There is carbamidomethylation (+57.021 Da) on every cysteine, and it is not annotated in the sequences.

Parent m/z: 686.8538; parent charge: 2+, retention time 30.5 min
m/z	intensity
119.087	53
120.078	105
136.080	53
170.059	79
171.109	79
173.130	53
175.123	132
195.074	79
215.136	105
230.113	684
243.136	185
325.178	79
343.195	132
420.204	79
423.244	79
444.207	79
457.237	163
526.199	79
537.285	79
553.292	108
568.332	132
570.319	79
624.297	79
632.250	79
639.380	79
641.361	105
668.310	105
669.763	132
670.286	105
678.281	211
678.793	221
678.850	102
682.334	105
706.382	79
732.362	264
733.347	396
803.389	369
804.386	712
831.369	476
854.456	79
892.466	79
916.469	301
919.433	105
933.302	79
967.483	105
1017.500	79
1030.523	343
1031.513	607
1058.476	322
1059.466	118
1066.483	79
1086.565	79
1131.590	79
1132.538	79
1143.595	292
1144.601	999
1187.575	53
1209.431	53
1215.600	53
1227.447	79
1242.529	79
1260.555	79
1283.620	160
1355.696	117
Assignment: TQLNLADDDLVR, probability 0.90
Molecular formula: C57H97N17O22
Mass error: -4.6 ppm
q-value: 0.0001
Precursor neutral mass: 1371.693 Da
Peaks accounted for:
- y6+, 732.36
- y7+ +A, 803.39
- y8+ +L, 916.47
- y9+ +N, 1030.52
- y10+ +L, 1143.60
- b2+ +TQ, 230.11
- b3+ +L, 343.20
- b4+ +N, 457.24
- b5+ +L, 570.32
- b6+ +A, 641.36
- b5-NH3+, 553.29

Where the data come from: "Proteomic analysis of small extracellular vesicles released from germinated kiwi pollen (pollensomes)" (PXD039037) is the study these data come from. The sample comes from Actinidia chinensis. The peptides come from proteins digested with trypsin. Acquisition was done on TripleTOF 6600.